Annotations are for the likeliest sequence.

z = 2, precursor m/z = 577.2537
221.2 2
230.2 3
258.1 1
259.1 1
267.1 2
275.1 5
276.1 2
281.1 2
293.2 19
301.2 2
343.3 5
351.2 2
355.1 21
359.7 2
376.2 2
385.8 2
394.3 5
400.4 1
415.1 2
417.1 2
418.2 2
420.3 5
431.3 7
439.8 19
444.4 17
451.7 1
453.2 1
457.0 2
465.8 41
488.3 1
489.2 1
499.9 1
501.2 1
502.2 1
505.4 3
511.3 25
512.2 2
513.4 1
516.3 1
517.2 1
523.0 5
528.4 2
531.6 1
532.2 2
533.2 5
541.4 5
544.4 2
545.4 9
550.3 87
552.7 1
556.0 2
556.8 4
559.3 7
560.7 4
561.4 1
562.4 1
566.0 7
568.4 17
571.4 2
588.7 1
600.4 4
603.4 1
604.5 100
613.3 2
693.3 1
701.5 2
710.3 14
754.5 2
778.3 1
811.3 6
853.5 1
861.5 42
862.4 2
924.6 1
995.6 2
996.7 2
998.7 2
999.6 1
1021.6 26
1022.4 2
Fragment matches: y2 +C[+57.0215]N = 293.2; y4 +PC[+57.0215] = 550.3; y5 +C[+57.0215] = 710.3; y6 +T = 811.3; b1 +[+229.1629]-L = 343.3; b2 +T = 444.4; b3 +C[+57.0215] = 604.5; b4 +P = 701.5; b5 +C[+57.0215] = 861.5; b6 +C[+57.0215] = 1021.6; y2-H2O = 275.1; y4-H2O = 532.2; y4-NH3 = 533.2; precursor-H2O(2+) = 568.4; b5 13C = 862.4
Hits:
1. [+229.1629]-LTC[+57.0215]PC[+57.0215]C[+57.0215]N, firm, 99%
Modifications: a TMT 6/10/11-plex tag on the N-terminus, carbamidomethylation on C3, carbamidomethylation on C5 and carbamidomethylation on C6 | Theoretical neutral mass: 1152.4929 Da | Precursor mass error: -0.0 ppm | Intensity explained: 58% | Cleavages seen: 6 of 6 | Residues the ladder does not order: none

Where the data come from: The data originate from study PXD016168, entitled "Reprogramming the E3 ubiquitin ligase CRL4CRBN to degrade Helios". organism=Homo sapiens. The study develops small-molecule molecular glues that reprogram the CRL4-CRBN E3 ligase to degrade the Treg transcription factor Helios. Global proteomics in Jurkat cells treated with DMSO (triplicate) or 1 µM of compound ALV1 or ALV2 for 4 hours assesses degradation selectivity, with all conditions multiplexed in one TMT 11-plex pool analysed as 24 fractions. Sample conditions: run type: fraction series; strain: Jurkat; material: cells; health: T-cell acute lymphoblastic leukemia cell line; time: 4 hours; tmt channels: vehicle (DMSO) x3, ALV1 1 µM, ALV2 1 µM; fraction: 18. The peptides result from digestion with trypsin. Spectra were acquired by CID fragmentation; the instrument was Orbitrap Fusion Lumos. Fragments were measured at unit resolution, so match them within 0.5 m/z.